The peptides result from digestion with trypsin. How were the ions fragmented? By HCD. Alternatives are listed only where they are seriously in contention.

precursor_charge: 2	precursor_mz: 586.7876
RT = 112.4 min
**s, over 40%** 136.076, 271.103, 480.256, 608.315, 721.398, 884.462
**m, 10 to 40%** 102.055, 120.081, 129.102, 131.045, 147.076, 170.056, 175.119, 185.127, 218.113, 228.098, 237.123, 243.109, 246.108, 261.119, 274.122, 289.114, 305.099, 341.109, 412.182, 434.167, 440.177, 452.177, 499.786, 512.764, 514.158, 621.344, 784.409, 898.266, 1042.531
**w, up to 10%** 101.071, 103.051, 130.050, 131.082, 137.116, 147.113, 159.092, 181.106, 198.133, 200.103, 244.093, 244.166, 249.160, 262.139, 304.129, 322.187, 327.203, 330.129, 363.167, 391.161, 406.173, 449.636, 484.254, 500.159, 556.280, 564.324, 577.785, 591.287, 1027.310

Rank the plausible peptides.
[+43.0058]-SGTYLQGTFR - near certain, 99%

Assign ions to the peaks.
101.071: Q immonium
103.051: a1
120.081: F immonium
131.045: b1
136.076: Y immonium
170.056: b2-H2O
175.119: y1
261.119: a3
271.103: b3-H2O
289.114: b3
322.187: y2
434.167: b4-H2O
452.177: b4
480.256: y4
484.254: y8-H2O^2+
512.764: y9-H2O^2+
577.785: parent-H2O^2+
591.287: y5-NH3
608.315: y5
721.398: y6
884.462: y7
1042.531: y9

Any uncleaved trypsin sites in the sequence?
Missed cleavages: none.

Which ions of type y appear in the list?
y1, y2, y4, y5, y6, y7 and y9.

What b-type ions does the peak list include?
b1, b3 and b4.

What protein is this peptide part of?
Exosome complex exonuclease RRP44 (DIS3, Q9Y2L1), residues 243 to 252.